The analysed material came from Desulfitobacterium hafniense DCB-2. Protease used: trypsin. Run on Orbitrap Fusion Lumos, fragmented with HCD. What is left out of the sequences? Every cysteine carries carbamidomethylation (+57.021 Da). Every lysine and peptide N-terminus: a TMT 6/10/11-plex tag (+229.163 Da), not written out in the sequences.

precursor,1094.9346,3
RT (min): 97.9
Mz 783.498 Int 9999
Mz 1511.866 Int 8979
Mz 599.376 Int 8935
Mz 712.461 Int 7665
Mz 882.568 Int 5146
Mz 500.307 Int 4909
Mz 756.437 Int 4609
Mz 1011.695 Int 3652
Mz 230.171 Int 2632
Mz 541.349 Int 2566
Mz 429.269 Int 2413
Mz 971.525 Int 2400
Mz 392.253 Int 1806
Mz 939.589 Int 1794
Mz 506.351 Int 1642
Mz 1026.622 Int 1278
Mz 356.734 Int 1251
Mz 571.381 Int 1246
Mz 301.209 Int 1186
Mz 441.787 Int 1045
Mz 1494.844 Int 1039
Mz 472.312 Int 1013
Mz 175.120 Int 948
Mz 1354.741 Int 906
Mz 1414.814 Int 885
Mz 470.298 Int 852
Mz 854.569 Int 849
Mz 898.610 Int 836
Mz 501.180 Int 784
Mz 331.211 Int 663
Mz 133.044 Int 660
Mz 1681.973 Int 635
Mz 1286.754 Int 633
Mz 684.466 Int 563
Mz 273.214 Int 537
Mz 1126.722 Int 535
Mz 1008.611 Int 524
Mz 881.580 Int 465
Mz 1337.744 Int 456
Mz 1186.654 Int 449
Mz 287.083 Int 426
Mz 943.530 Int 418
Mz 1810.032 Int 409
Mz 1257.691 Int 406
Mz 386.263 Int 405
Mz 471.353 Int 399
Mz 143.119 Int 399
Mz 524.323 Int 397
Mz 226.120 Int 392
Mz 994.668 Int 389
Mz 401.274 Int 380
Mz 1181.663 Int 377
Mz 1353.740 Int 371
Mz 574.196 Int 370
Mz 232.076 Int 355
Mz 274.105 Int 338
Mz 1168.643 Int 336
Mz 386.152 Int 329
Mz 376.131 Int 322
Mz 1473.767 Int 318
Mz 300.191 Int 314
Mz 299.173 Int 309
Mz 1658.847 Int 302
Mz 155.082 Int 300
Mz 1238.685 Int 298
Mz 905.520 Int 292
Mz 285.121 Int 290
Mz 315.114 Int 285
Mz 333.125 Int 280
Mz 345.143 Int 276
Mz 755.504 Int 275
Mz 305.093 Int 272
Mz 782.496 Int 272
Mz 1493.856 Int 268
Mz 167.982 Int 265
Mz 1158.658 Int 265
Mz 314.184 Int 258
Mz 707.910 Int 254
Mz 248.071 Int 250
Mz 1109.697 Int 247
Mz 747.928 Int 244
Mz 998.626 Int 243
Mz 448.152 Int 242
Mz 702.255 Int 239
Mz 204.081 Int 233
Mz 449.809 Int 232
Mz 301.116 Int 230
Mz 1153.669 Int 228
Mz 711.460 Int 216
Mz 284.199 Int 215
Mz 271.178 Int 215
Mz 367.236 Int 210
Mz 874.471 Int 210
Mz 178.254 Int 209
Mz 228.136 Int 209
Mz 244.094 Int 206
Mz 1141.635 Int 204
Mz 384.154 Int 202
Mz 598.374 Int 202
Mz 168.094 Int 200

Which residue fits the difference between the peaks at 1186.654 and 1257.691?
They sit 71.037 apart, and that matches alanine (A) (residue mass 71.037).

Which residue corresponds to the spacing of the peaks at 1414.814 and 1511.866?
The peaks are 97.052 apart, matching proline (P) with residue mass 97.053.

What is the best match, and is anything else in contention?
AQAVIAVGSCATDGAGIPGACDIKPIGVR
Match confidence: very strong, 99%
Other contenders: nothing close

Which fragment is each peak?
783.498 -> b(6); 1511.866 -> y(12); 599.376 -> b(4); 712.461 -> b(5); 882.568 -> b(7); 500.307 -> b(3); 756.437 -> y(12)²⁺; 1011.695 -> y(7); 230.171 -> intact tag; 541.349 -> y(5); 429.269 -> b(2); 939.589 -> b(8); 506.351 -> y(7)²⁺; 1026.622 -> b(9); 571.381 -> a(4); 301.209 -> b(1); 1494.844 -> y(12)-NH3; 472.312 -> a(3); 175.120 -> y(1); 1414.814 -> y(11); 854.569 -> a(7); 898.610 -> y(6); 501.180 -> internal PGACD; 331.211 -> y(3); 133.044 -> immonium C(cam); 1681.973 -> y(14); 1286.754 -> y(9); 684.466 -> a(5); 273.214 -> a(1); 1126.722 -> y(8); 1008.611 -> b(9)-H2O; 881.580 -> y(6)-NH3; 1186.654 -> b(10); 287.083 -> internal GSC-H2O; 1810.032 -> y(16); 1257.691 -> b(11); 471.353 -> internal IK; 524.323 -> y(5)-NH3; 226.120 -> internal PGA; 994.668 -> y(7)-NH3; 401.274 -> a(2); 232.076 -> internal CA; 274.105 -> internal TDG; 1168.643 -> b(10)-H2O; 386.152 -> internal PGAC; 376.131 -> internal GSCA; 1473.767 -> b(13); 299.173 -> internal QAV; 1658.847 -> b(16); 155.082 -> internal PG; 905.520 -> y(16)²⁺; 315.114 -> internal CAT-H2O; 333.125 -> internal CAT; 345.143 -> internal ATDG; 755.504 -> a(6); 305.093 -> internal GSC; 1493.856 -> y(12)-H2O; 1158.658 -> a(10); 314.184 -> y(3)-NH3; 707.910 -> y(11)²⁺; 248.071 -> internal SC; 1109.697 -> y(8)-NH3; 747.928 -> y(12)-NH3²⁺; 998.626 -> a(9); 448.152 -> internal CATD; 204.081 -> internal CA-CO; 449.809 -> y(6)²⁺; 301.116 -> internal DGAG; 284.199 -> internal AVI; 271.178 -> y(5)²⁺; 367.236 -> internal PIGV; 228.136 -> internal AVG; 244.094 -> internal DGA